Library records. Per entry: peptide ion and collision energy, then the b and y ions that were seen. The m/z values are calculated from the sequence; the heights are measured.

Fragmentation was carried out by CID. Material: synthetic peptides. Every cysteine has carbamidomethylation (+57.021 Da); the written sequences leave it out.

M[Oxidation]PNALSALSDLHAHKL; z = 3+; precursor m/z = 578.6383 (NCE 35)
199.132: 1 [y(3)(2+)]
245.095: 14 [b(2)]
260.197: 14 [y(2)]
303.180: 9 [y(5)(2+)]
359.722: 44 [y(6)(2+)]
397.256: 15 [y(3)]
417.235: 7 [y(7)(2+)]
430.175: 8 [b(4)]
460.751: 39 [y(8)(2+)]
468.293: 23 [y(4)]
517.293: 42 [y(9)(2+)]
543.260: 16 [b(5)]
552.812: 38 [y(10)(2+)]
596.328: 86 [y(11)(2+)]
605.352: 18 [y(5)]
630.292: 3 [b(6)]
633.811: 13 [b(12)(2+)]
652.870: 60 [y(12)(2+)]
669.330: 14 [b(13)(2+)]
688.388: 85 [y(13)(2+)]
701.329: 19 [b(7)]
718.436: 10 [y(6)]
737.859: 41 [b(14)(2+)]
745.410: 100 [y(14)(2+)]
793.936: 33 [y(15)(2+)]
801.906: 27 [b(15)(2+)]
814.413: 6 [b(8)]
833.463: 6 [y(7)]
901.445: 1 [b(9)]
920.495: 18 [y(8)]
1016.472: 10 [b(10)]
1033.579: 3 [y(9)]
1104.616: 1 [y(10)]
1129.556: 2 [b(11)]
1191.648: 3 [y(11)]
1337.652: 1 [b(13)]

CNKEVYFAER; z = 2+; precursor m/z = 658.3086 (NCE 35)
275.081: 13 [b(2)]
304.162: 4 [y(2)]
316.147: 1 [b(5)(2+)]
343.169: 1 [y(5)(2+)]
375.199: 14 [y(3)]
403.176: 9 [b(3)]
457.224: 2 [y(7)(2+)]
471.213: 3 [b(7)(2+)]
506.731: 1 [b(8)(2+)]
521.272: 25 [y(8)(2+)]
522.267: 33 [y(4)]
532.218: 18 [b(4)]
571.253: 3 [b(9)(2+)]
578.293: 13 [y(9)(2+)]
631.287: 33 [b(5)]
685.330: 86 [y(5)]
784.399: 81 [y(6)]
794.350: 10 [b(6)]
913.441: 100 [y(7)]
941.419: 7 [b(7)]
1012.456: 3 [b(8)]
1041.536: 34 [y(8)]
1141.498: 12 [b(9)]
1155.579: 1 [y(9)]

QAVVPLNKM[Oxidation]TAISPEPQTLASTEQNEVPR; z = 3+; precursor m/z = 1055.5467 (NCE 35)
299.171: 3 [b(3)]
371.240: 12 [y(3)]
398.240: 10 [b(4)]
425.761: 1 [b(8)(2+)]
436.217: 1 [y(7)(2+)]
495.293: 2 [b(5)]
499.279: 2 [b(9)(2+)]
500.283: 3 [y(4)]
530.257: 2 [y(9)(2+)]
585.321: 4 [b(11)(2+)]
608.377: 1 [b(6)]
614.326: 9 [y(5)]
622.318: 1 [y(11)(2+)]
641.863: 6 [b(12)(2+)]
685.379: 6 [b(13)(2+)]
722.420: 4 [b(7)]
742.384: 13 [y(6)]
785.397: 57 [y(14)(2+)]
798.427: 5 [b(15)(2+)]
850.515: 4 [b(8)]
871.427: 15 [y(7)]
898.445: 81 [y(16)(2+)]
941.961: 100 [y(17)(2+)]
961.506: 11 [b(18)(2+)]
972.474: 31 [y(8)]
997.550: 4 [b(9)]
998.503: 22 [y(18)(2+)]
1034.021: 32 [y(19)(2+)]
1059.506: 5 [y(9)]
1097.083: 4 [b(21)(2+)]
1098.598: 3 [b(10)]
1130.544: 44 [y(10)]
1147.607: 11 [b(22)(2+)]
1158.063: 6 [y(21)(2+)]
1169.635: 4 [b(11)]
1222.110: 4 [y(22)(2+)]
1243.628: 11 [y(11)]
1276.157: 4 [b(24)(2+)]
1282.719: 32 [b(12)]
1333.179: 7 [b(25)(2+)]
1335.674: 5 [y(24)(2+)]
1344.675: 13 [y(12)]
1369.751: 21 [b(13)]
1384.200: 19 [y(25)(2+)]
1397.700: 8 [b(26)(2+)]
1433.734: 23 [y(26)(2+)]
1466.804: 2 [b(14)]
1472.734: 1 [y(13)]
1483.269: 4 [y(27)(2+)]
1495.761: 6 [b(28)(2+)]
1518.787: 1 [y(28)(2+)]
1569.787: 22 [y(14)]
1595.846: 15 [b(15)]
1692.899: 1 [b(16)]
1698.829: 2 [y(15)]
1795.882: 12 [y(16)]
1882.914: 10 [y(17)]
1995.998: 1 [y(18)]

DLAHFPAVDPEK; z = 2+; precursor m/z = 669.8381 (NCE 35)
229.118: 2 [b(2)]
276.155: 2 [y(2)]
300.155: 1 [b(3)]
341.171: 1 [b(6)(2+)]
373.208: 71 [y(3)]
376.690: 1 [b(7)(2+)]
378.200: 1 [y(7)(2+)]
426.224: 1 [b(8)(2+)]
437.214: 25 [b(4)]
451.735: 1 [y(8)(2+)]
483.738: 1 [b(9)(2+)]
488.235: 9 [y(4)]
532.264: 1 [b(10)(2+)]
584.283: 54 [b(5)]
587.304: 3 [y(5)]
596.785: 1 [b(11)(2+)]
658.341: 2 [y(6)]
681.336: 1 [b(6)]
752.373: 3 [b(7)]
755.393: 100 [y(7)]
851.441: 12 [b(8)]
902.462: 51 [y(8)]
966.468: 77 [b(9)]
1039.521: 9 [y(9)]
1063.521: 1 [b(10)]
1110.558: 3 [y(10)]
1192.563: 5 [b(11)]

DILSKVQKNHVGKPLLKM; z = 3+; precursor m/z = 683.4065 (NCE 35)
196.122: 1 [y(3)(2+)]
229.118: 17 [b(2)]
278.153: 13 [y(2)]
279.168: 3 [b(5)(2+)]
301.191: 1 [y(5)(2+)]
342.202: 9 [b(3)]
365.238: 1 [y(6)(2+)]
391.237: 7 [y(3)]
429.234: 10 [b(4)]
443.283: 6 [y(8)(2+)]
504.321: 4 [y(4)]
511.813: 18 [y(9)(2+)]
513.801: 8 [b(9)(2+)]
557.329: 19 [b(5)]
582.330: 43 [b(10)(2+)]
601.374: 51 [y(5)]
631.864: 92 [b(11)(2+)]
632.882: 26 [y(11)(2+)]
656.398: 24 [b(6)]
660.375: 7 [b(12)(2+)]
696.911: 3 [y(12)(2+)]
724.423: 22 [b(13)(2+)]
729.469: 6 [y(6)]
746.445: 52 [y(13)(2+)]
772.949: 16 [b(14)(2+)]
784.456: 11 [b(7)]
786.491: 74 [y(7)]
810.493: 31 [y(14)(2+)]
829.491: 25 [b(15)(2+)]
854.009: 100 [y(15)(2+)]
885.559: 100 [y(8)]
886.033: 100 [b(16)(2+)]
910.551: 87 [y(16)(2+)]
912.551: 13 [b(8)]
950.081: 14 [b(17)(2+)]
1022.618: 7 [y(9)]
1026.594: 5 [b(9)]
1136.661: 3 [y(10)]
1163.653: 3 [b(10)]
1262.722: 2 [b(11)]
1264.756: 2 [y(11)]
1319.743: 1 [b(12)]
1447.838: 1 [b(13)]
1544.891: 1 [b(14)]

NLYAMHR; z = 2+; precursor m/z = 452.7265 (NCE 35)
175.119: 4 [y(1)]
228.134: 18 [b(2)]
257.631: 1 [y(4)(2+)]
312.178: 6 [y(2)]
339.163: 20 [y(5)(2+)]
391.198: 23 [b(3)]
395.705: 12 [y(6)(2+)]
443.218: 20 [y(3)]
462.235: 3 [b(4)]
514.255: 47 [y(4)]
593.275: 1 [b(5)]
677.319: 100 [y(5)]
730.334: 4 [b(6)]
790.403: 1 [y(6)]

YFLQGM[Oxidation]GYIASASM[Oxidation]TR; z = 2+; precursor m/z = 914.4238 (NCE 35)
276.167: 2 [y(2)]
311.139: 12 [b(2)]
423.202: 7 [y(3)]
424.223: 8 [b(3)]
426.716: 1 [y(8)(2+)]
508.247: 3 [y(9)(2+)]
510.234: 30 [y(4)]
552.282: 9 [b(4)]
581.271: 27 [y(5)]
609.303: 4 [b(5)]
610.276: 3 [y(11)(2+)]
638.787: 4 [y(12)(2+)]
668.303: 85 [y(6)]
702.816: 34 [y(13)(2+)]
739.340: 100 [y(7)]
756.339: 11 [b(6)]
759.358: 88 [y(14)(2+)]
813.360: 5 [b(7)]
832.892: 3 [y(15)(2+)]
852.424: 51 [y(8)]
976.423: 18 [b(8)]
1015.488: 11 [y(9)]
1072.509: 54 [y(10)]
1089.507: 34 [b(9)]
1160.544: 35 [b(10)]
1219.545: 12 [y(11)]
1247.577: 9 [b(11)]
1276.566: 60 [y(12)]
1318.614: 12 [b(12)]
1404.625: 11 [y(13)]
1405.646: 13 [b(13)]
1517.709: 3 [y(14)]
1552.681: 3 [b(14)]
1653.729: 2 [b(15)]
1664.777: 1 [y(15)]